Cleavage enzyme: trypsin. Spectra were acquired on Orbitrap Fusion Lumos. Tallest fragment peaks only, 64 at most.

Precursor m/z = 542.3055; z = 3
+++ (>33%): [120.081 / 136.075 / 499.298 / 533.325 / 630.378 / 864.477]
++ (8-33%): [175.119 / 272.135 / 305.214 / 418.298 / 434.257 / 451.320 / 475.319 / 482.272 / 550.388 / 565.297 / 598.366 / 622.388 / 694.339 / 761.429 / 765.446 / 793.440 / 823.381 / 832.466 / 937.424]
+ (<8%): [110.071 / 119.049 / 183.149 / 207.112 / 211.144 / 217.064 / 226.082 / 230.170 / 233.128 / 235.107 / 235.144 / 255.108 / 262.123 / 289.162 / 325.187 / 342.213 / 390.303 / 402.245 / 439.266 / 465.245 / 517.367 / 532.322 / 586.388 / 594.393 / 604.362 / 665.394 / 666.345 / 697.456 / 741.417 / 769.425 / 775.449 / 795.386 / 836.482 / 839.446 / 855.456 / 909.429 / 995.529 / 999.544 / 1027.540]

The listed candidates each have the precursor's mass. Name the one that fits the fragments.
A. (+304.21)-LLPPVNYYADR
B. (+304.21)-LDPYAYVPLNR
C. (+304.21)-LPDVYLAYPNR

B, i.e. (+304.21)-LDPYAYVPLNR. b and y ions with a match: 2 for A, 14 for B and 5 for C.

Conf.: confident, 99%
Explained peaks:
136.075  imm. Y
175.119  y1+
183.149  int. PL-CO
207.112  int. YA-CO
211.144  int. PL
235.107  int. YA
272.135  y2-NH3+
289.162  y2+
305.214  whole tag
325.187  int. PLN
390.303  a1+
402.245  y3+
418.298  b1+
482.272  y4-NH3+
499.298  y4+
533.325  b2+
598.366  y5+
630.378  b3+
761.429  y6+
765.446  a4+
793.440  b4+
832.466  y7+
836.482  a5+
864.477  b5+
995.529  y8+
999.544  a6+
1027.540  b6+